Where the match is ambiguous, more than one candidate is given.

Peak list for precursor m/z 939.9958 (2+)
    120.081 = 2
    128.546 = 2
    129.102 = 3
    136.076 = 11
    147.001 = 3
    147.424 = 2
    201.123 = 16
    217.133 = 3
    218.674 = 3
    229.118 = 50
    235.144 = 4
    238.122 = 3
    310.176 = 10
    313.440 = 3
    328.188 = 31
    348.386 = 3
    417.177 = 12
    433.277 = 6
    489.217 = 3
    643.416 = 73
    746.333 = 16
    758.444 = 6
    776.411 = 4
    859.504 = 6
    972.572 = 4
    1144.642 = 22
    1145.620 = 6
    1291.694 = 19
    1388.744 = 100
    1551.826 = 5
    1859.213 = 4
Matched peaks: 433.28 [y4] | 643.42 [y6] | 758.44 [y7] | 859.50 [y8] | 972.57 [y9] | 1144.64 [y11] | 1291.69 [y12] | 1388.74 [y13] | 1551.83 [y14] | 776.41 [y14(2+)] | 229.12 [b2] | 328.19 [b3] | 129.10 [y1-H2O] | 310.18 [b3-H2O] | 201.12 [a2] | 417.18 [internal PFGD] | 120.08 [immonium F] | 136.08 [immonium Y]
Candidate peptides: {"EVVYPFGDITDPITGKK": "99%"}
PTMs: none
Molecular formula: C87H135N19O27
Mass error: -0.2 ppm
Measured neutral mass: 1877.977 Da
Order not shown by the fragments: E1-V2, G7-D8, P12-I13, T14-K17

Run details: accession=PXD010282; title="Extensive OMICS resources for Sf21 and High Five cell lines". Organisms in this study: Spodoptera frugiperda and Trichoplusia ni. Experimental condition: strain: High Five; material: cells; extract: tryptic peptides, high pH reversed-phase prefractionated; method: MaxQuant Andromeda peak list, HCD FTMS. Protein cleavage by trypsin. The peak lists were processed by MaxQuant, which moves fragments of known charge to their 1+ m/z.